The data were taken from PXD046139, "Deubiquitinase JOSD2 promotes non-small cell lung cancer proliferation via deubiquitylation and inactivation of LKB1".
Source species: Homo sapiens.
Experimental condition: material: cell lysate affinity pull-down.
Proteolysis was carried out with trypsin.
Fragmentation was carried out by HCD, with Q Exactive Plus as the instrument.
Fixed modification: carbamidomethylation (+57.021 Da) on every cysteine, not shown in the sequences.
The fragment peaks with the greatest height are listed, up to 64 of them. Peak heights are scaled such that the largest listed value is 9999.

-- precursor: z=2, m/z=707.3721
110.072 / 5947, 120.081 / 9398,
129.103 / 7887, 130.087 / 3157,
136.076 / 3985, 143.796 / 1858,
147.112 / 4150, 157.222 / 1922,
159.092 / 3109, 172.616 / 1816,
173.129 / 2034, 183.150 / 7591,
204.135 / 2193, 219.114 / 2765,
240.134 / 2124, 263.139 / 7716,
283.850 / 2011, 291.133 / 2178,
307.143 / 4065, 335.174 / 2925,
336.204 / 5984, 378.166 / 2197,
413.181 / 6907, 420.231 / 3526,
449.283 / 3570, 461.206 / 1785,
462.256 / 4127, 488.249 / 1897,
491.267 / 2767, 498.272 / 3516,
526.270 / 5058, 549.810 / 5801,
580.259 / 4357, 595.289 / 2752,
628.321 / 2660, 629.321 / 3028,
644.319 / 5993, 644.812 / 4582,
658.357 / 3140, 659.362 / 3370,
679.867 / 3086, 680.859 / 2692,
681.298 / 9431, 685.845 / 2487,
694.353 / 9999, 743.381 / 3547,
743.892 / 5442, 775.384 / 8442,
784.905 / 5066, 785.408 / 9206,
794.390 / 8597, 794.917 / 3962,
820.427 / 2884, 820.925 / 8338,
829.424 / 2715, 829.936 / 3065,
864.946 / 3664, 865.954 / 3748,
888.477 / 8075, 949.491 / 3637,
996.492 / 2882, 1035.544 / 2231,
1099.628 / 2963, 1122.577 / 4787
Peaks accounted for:
147.112,y1
204.135,y2
335.174,y3
491.267,y5
628.321,y6
775.384,y7
888.477,y8
549.810,y10++
413.181,b4
526.270,b5
129.103,y1-H2O
130.087,y1-NH3
498.272,a5
110.072,H immonium
120.081,F immonium
Best match: [-17.0265]-QGFPIIFHGVMGK
Confidence: high, 99%
Modified residues: cyclisation to pyroglutamate on the N-terminus | Formula: C68H100N16O15S | Precursor error: +1.5 ppm | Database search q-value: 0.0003 | Species: Homo sapiens | Order taken from the database: Q1-F3, G9-V10